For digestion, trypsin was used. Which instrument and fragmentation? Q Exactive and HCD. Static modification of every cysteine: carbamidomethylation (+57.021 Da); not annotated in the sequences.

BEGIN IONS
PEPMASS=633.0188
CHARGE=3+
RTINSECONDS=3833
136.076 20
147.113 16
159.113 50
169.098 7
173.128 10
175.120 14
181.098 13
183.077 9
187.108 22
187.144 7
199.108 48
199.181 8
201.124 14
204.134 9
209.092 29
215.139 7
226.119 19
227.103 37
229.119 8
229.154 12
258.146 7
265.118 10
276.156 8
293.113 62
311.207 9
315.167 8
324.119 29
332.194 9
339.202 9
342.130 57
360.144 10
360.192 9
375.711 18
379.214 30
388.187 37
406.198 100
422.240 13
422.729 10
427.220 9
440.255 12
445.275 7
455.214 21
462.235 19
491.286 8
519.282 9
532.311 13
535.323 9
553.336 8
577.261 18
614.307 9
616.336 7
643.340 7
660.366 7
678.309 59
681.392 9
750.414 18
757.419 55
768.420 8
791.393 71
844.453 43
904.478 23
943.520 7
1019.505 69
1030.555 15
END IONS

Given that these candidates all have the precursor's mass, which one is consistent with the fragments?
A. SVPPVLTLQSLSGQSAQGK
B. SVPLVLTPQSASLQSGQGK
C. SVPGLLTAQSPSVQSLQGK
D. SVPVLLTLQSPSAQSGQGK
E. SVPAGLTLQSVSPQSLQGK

E (SVPAGLTLQSVSPQSLQGK).

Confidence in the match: 0.99
Peak assignments:
  757.42 y7
  159.11 a2
  844.45 y8
  379.21 y7++
  187.11 b2
  226.12 internal PAG
  147.11 y1
  1030.56 y10
  532.31 y5
  422.73 y8++
  339.20 internal PAGL
  204.13 y2
  332.19 y3
  553.34 internal PAGLTL
  315.17 y3-NH3
  943.52 y9
  643.34 y6-NH3
  169.10 b2-H2O
  660.37 y6
  258.15 y5-NH3++
  445.28 y4